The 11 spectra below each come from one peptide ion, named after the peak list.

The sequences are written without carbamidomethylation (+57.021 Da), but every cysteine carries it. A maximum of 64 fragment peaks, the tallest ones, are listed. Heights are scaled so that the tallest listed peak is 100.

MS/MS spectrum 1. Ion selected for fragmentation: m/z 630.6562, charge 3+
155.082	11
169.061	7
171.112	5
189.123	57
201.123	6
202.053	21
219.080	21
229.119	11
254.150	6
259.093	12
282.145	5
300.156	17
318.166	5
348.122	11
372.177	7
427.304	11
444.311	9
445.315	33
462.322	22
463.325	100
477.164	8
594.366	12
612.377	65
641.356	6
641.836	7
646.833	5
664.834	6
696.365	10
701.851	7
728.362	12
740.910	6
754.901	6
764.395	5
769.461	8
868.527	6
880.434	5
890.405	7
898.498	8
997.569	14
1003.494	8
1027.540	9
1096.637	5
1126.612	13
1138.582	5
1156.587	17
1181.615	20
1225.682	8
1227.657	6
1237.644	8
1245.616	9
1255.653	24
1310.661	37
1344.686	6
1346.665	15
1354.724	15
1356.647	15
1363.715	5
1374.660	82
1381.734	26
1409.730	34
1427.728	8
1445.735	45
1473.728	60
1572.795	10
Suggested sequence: AM[Oxidation]EEEKRILEEVVEGL (confidence 99%)
Modified residues: oxidation on M2
Formula: C80H136N20O30S
Theoretical neutral mass: 1888.9452 Da
Precursor mass error: +0.8 ppm
Fragment assignments: [(1374.66, "b11"), (1473.73, "b12"), (189.12, "y2"), (1445.74, "a12"), (1310.66, "b11-CH4SO"), (1409.73, "b12-CH4SO"), (219.08, "b2"), (1181.62, "b10-CH4SO"), (300.16, "y3-H2O"), (1356.65, "b11-H2O"), (1346.67, "a11"), (728.36, "b12-H2O++"), (155.08, "b2-CH4SO"), (348.12, "b3"), (1572.80, "b13"), (1245.62, "b10"), (1003.49, "b8"), (477.16, "b4"), (372.18, "internal LEE"), (890.41, "b7"), (171.11, "y2-H2O"), (318.17, "y3")]

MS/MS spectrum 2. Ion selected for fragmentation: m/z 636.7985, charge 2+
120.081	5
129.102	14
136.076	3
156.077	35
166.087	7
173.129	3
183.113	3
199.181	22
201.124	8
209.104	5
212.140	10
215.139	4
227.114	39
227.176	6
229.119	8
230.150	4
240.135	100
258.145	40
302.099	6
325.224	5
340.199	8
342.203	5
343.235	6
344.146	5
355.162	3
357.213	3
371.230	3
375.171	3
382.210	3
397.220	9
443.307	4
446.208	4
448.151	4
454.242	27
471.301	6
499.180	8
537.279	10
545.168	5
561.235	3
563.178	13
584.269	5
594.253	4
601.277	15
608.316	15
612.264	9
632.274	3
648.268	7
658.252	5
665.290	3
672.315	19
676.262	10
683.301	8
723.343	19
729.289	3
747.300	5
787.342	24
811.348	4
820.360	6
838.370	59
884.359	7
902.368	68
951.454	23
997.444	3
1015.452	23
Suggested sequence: GSLIDDAM[Oxidation]GGIAH (confidence 99%)
Modified residues: oxidation on M8
Formula: C52H85N15O20S
Theoretical neutral mass: 1271.5816 Da
Precursor mass error: +0.7 ppm
Fragment assignments: [(240.14, "b3-H2O"), (902.37, "y9"), (838.37, "y9-CH4SO"), (258.15, "b3"), (227.11, "y2"), (156.08, "y1"), (454.24, "y5"), (787.34, "y8"), (951.45, "y10-CH4SO"), (1015.45, "y10"), (199.18, "internal LI-CO"), (723.34, "y8-CH4SO"), (672.32, "b7"), (608.32, "y7-CH4SO"), (537.28, "y6-CH4SO"), (397.22, "y4"), (340.20, "y3"), (201.12, "internal SL"), (229.12, "internal ID"), (884.36, "y9-H2O"), (302.10, "internal DDA"), (227.18, "internal LI"), (343.24, "a4"), (209.10, "y2-H2O"), (344.15, "internal IDD"), (342.20, "internal LID"), (230.15, "a3"), (173.13, "internal SL-CO"), (997.44, "y10-H2O"), (371.23, "b4"), (375.17, "internal M[Oxidation]GGI"), (183.11, "internal SL-H2O")]

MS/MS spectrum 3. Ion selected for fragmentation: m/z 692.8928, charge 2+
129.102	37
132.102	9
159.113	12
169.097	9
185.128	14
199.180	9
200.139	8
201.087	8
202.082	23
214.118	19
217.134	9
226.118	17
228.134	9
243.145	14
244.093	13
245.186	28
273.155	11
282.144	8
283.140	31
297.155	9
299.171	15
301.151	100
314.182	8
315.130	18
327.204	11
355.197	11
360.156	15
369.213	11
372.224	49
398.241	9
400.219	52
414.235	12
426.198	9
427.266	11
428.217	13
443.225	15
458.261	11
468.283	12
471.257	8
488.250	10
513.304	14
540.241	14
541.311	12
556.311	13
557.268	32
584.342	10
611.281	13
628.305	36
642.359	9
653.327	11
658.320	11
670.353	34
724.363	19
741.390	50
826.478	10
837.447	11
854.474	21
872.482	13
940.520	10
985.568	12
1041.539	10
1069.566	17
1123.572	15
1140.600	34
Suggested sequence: VSNVIANKNEAIL (confidence 99%)
Modified residues: none
Formula: C60H105N17O20
Theoretical neutral mass: 1383.7722 Da
Precursor mass error: -0.8 ppm
Fragment assignments: [(301.15, "b3"), (400.22, "b4"), (372.22, "a4"), (1140.60, "b11"), (283.14, "b3-H2O"), (245.19, "y2"), (854.47, "y8-H2O"), (315.13, "internal NEA"), (1069.57, "b10"), (299.17, "internal IAN"), (443.23, "internal KNEA"), (1123.57, "b11-NH3"), (513.30, "b5"), (872.48, "y8"), (428.22, "internal NEAI"), (985.57, "y9"), (159.11, "a2"), (414.24, "internal SNVI"), (327.20, "internal NVI"), (427.27, "internal IANK"), (273.16, "a3"), (940.52, "b9"), (584.34, "b6"), (826.48, "b8"), (398.24, "internal NVIA"), (132.10, "y1"), (169.10, "b2-H2O"), (314.18, "internal ANK")]

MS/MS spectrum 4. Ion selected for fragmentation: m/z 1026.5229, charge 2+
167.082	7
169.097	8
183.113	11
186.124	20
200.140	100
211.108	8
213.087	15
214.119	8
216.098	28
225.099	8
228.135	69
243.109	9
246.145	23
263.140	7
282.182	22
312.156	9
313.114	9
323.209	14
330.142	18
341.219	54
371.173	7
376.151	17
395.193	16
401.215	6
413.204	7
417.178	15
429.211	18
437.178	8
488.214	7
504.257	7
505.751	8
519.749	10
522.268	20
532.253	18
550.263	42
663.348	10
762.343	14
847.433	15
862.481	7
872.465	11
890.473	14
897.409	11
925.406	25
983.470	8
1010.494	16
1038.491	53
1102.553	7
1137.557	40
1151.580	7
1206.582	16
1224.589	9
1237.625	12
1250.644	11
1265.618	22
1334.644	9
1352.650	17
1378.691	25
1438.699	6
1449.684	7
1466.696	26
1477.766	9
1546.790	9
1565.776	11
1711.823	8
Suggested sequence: NLLPDVTHPDYIVSQNVQ (confidence 90%)
Modified residues: none
Formula: C91H142N24O30
Theoretical neutral mass: 2051.0324 Da
Precursor mass error: -0.5 ppm
Fragment assignments: [(200.14, "a2"), (228.14, "b2"), (341.22, "b3"), (550.26, "internal PDVTH"), (1378.69, "b12"), (246.15, "y2"), (1265.62, "b11"), (330.14, "internal SQN"), (429.21, "internal VSQN"), (376.15, "internal PDY"), (323.21, "b3-H2O"), (890.47, "b8"), (1237.63, "a11"), (872.47, "b8-H2O"), (1477.77, "b13"), (312.16, "internal PDV"), (1546.79, "b14-H2O"), (1711.82, "y15"), (211.11, "b2-NH3"), (413.20, "internal PDVT"), (1102.55, "b10"), (862.48, "a8")]

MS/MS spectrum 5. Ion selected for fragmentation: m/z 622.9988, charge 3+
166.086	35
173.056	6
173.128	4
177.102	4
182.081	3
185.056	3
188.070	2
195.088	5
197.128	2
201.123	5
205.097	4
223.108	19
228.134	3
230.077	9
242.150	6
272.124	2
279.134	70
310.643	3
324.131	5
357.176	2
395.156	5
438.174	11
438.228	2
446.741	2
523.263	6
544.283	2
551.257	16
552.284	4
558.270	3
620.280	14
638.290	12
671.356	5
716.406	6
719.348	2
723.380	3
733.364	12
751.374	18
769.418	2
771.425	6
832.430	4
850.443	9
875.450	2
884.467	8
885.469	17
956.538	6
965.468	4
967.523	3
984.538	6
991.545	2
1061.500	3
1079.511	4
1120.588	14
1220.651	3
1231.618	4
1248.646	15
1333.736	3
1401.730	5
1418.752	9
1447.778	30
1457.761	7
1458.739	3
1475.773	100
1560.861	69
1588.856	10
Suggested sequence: ERRHEALVEQLGGIPY (confidence 99%)
Modified residues: none
Formula: C82H131N25O25
Theoretical neutral mass: 1865.9748 Da
Precursor mass error: -0.1 ppm
Fragment assignments: [(1475.77, "b13"), (279.13, "y2"), (1560.86, "a14"), (1447.78, "a13"), (1248.65, "b10"), (1120.59, "b9"), (1588.86, "b14"), (1418.75, "b12"), (1457.76, "b13-H2O"), (1401.73, "b12-NH3"), (1231.62, "b10-NH3"), (552.28, "b9-NH3++"), (182.08, "y1"), (228.13, "internal LGG"), (1458.74, "b13-NH3"), (1220.65, "a10"), (875.45, "b7-NH3"), (991.55, "b8"), (357.18, "internal VEQ"), (446.74, "b7++"), (438.23, "b7-NH3++")]

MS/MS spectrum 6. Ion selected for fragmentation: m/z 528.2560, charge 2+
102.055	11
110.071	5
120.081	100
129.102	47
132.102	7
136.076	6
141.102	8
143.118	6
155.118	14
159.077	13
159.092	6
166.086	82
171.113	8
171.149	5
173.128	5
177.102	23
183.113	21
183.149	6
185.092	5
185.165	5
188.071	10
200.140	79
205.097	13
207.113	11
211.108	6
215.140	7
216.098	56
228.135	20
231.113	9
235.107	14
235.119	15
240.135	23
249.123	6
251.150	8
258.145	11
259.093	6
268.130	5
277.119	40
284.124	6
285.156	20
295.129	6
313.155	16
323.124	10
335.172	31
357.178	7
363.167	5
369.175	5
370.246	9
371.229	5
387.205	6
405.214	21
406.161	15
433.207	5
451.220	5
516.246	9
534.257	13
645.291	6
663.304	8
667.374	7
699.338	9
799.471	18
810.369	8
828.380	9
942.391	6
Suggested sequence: NLEKFEEF (confidence 98%)
Modified residues: none
Formula: C49H70N10O16
Theoretical neutral mass: 1054.4971 Da
Precursor mass error: +0.3 ppm
Fragment assignments: [(120.08, "F immonium"), (166.09, "y1"), (200.14, "a2"), (277.12, "y2-H2O"), (405.21, "internal EKF"), (228.14, "b2"), (406.16, "y3-H2O"), (534.26, "internal EKFE"), (102.06, "E immonium"), (828.38, "y6"), (699.34, "y5"), (810.37, "y6-H2O"), (357.18, "b3"), (211.11, "b2-NH3"), (295.13, "y2"), (387.21, "internal EKF-H2O"), (371.23, "internal LEK")]

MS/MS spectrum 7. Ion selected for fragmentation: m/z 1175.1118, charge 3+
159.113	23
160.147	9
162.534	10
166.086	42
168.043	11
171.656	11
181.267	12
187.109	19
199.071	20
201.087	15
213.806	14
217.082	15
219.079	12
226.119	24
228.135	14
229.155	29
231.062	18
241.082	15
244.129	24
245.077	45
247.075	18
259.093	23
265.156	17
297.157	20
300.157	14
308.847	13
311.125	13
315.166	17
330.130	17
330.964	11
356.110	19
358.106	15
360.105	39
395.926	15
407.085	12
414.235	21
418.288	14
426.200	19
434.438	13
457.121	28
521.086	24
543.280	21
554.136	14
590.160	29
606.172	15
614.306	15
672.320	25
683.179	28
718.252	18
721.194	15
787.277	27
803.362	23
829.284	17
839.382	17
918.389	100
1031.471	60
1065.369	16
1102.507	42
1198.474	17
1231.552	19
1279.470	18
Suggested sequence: DKAVEEMDIAEEDEDDDEDMEDDDDKESVF isolated at M+1 (confidence 90%)
Modified residues: none
Formula: C140H208N32O70S2
Theoretical neutral mass: 3521.3141 Da
Fragment assignments: [(918.39, "b8"), (1031.47, "b9"), (166.09, "y1"), (1102.51, "b10"), (360.11, "internal DED"), (672.32, "b6"), (244.13, "b2"), (226.12, "b2-H2O"), (803.36, "b7"), (543.28, "b5"), (414.24, "b4"), (297.16, "b3-H2O"), (1231.55, "b11"), (330.13, "internal AEE"), (1198.47, "y10"), (265.16, "y2"), (315.17, "b3"), (839.38, "y7"), (300.16, "internal AVE")]

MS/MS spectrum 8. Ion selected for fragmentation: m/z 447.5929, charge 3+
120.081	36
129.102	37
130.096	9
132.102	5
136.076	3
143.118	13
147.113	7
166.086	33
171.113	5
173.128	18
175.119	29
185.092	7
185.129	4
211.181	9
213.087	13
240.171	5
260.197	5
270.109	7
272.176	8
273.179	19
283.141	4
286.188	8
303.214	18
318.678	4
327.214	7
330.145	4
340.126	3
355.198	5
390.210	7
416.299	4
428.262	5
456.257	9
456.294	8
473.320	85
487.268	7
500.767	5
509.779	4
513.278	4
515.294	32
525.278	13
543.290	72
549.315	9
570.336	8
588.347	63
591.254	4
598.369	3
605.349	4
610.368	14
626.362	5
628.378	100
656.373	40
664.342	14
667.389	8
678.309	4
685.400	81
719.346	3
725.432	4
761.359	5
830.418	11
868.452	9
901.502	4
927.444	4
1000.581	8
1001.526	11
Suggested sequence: GIRESLPDGIKR (confidence 99%)
Modified residues: none
Formula: C57H101N19O18
Theoretical neutral mass: 1339.7572 Da
Precursor mass error: -0.2 ppm
Fragment assignments: [(628.38, "a6"), (473.32, "y4"), (685.40, "y6"), (543.29, "b5"), (588.35, "y5"), (656.37, "b6"), (515.29, "a5"), (175.12, "y1"), (303.21, "y2"), (213.09, "internal PD"), (525.28, "b5-H2O"), (143.12, "a2"), (456.26, "b4"), (868.45, "b8"), (667.39, "y6-H2O"), (456.29, "y4-NH3"), (570.34, "y5-H2O"), (286.19, "y2-NH3"), (270.11, "internal PDG"), (185.09, "internal PD-CO"), (327.21, "b3"), (428.26, "a4"), (171.11, "b2"), (416.30, "y3")]

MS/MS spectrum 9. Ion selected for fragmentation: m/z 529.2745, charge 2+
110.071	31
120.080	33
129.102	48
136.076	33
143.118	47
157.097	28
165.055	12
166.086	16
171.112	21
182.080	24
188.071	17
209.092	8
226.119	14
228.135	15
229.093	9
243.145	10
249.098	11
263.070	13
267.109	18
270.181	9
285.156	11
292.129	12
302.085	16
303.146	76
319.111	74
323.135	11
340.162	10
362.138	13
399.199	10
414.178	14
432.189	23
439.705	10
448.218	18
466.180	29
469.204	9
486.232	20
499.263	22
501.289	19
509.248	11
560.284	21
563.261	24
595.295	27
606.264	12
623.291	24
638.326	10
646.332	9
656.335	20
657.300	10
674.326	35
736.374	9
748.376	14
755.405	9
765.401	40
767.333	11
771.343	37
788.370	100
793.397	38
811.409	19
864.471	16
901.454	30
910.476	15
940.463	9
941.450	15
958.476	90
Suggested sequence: VGLNNKEHF (confidence 99%)
Modified residues: none
Formula: C47H72N14O14
Theoretical neutral mass: 1056.5352 Da
Precursor mass error: -0.8 ppm
Fragment assignments: [(788.37, "y6"), (958.48, "y8"), (303.15, "y2"), (129.10, "a2"), (143.12, "internal GL-CO"), (771.34, "y6-NH3"), (674.33, "y5"), (120.08, "F immonium"), (110.07, "H immonium"), (901.45, "y7"), (157.10, "b2"), (432.19, "y3"), (171.11, "internal GL"), (560.28, "y4"), (486.23, "internal NNKE"), (267.11, "internal EH"), (166.09, "y1"), (228.14, "internal LN"), (941.45, "y8-NH3"), (414.18, "y3-H2O"), (249.10, "internal EH-H2O"), (509.25, "internal NKEH"), (285.16, "internal GLN"), (657.30, "y5-NH3"), (399.20, "internal GLNN"), (243.15, "internal NK"), (229.09, "internal NN"), (270.18, "b3"), (755.41, "b7"), (940.46, "y8-H2O")]

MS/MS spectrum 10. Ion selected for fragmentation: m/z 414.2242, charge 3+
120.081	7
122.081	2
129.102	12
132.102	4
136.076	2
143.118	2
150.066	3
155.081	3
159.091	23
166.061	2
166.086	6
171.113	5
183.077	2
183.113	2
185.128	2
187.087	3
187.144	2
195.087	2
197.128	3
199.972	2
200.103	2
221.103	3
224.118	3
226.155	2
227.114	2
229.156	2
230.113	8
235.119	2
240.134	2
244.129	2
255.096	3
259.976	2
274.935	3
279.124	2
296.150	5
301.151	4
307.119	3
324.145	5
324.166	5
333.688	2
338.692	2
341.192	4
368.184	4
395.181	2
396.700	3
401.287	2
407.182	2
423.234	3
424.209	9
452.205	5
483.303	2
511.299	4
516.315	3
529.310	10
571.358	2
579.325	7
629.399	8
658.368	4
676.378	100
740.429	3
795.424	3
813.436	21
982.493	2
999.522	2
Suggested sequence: IGAWHPSRVAF (confidence 99%)
Modified residues: none
Formula: C59H85N17O13
Theoretical neutral mass: 1239.6513 Da
Precursor mass error: -0.4 ppm
Fragment assignments: [(676.38, "y6"), (159.09, "W immonium"), (813.44, "y7"), (120.08, "F immonium"), (579.33, "y5"), (166.09, "y1"), (171.11, "b2"), (324.15, "internal WH"), (296.15, "internal WH-CO"), (452.21, "internal GAWH"), (341.19, "internal PSR"), (511.30, "internal PSRVA"), (658.37, "y6-H2O"), (795.42, "y7-H2O"), (338.69, "y6++"), (395.18, "internal AWH"), (143.12, "a2"), (235.12, "internal HP"), (982.49, "y8-NH3"), (999.52, "y8")]

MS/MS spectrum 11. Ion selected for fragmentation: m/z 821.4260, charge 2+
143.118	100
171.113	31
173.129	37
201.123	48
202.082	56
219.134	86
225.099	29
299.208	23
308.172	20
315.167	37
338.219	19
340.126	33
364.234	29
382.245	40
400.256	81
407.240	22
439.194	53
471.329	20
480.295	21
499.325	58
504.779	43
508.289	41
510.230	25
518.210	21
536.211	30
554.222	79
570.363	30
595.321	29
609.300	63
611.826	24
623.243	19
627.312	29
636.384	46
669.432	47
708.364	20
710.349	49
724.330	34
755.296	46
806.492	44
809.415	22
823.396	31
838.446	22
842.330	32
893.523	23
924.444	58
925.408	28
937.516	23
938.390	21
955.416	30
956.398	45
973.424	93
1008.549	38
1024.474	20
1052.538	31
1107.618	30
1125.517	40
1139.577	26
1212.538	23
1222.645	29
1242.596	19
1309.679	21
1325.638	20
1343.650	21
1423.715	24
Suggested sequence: GIKTVAVHSDVDSNSL (confidence 99%)
Modified residues: none
Formula: C69H116N20O26
Theoretical neutral mass: 1640.8370 Da
Precursor mass error: +0.3 ppm
Fragment assignments: [(143.12, "a2"), (973.42, "y9"), (219.13, "y2"), (400.26, "b4"), (499.33, "b5"), (202.08, "internal SN"), (439.19, "internal VHSD"), (201.12, "y2-H2O"), (669.43, "b7"), (956.40, "y9-NH3"), (806.49, "b8"), (504.78, "b10++"), (382.25, "b4-H2O"), (1125.52, "y11-H2O"), (1008.55, "b10"), (315.17, "y3-H2O"), (340.13, "internal HSD"), (171.11, "b2"), (1107.62, "b11"), (570.36, "b6"), (955.42, "y9-H2O"), (225.10, "internal HS"), (1222.65, "b12"), (1423.72, "b14"), (611.83, "b12++"), (893.52, "b9"), (299.21, "b3"), (407.24, "internal VAVH"), (1343.65, "y13"), (518.21, "y5-NH3"), (1309.68, "b13"), (308.17, "internal AVH"), (471.33, "a5"), (1325.64, "y13-H2O"), (1242.60, "y12")]

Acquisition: The specimen is from Caenorhabditis elegans. Protein cleavage by chymotrypsin.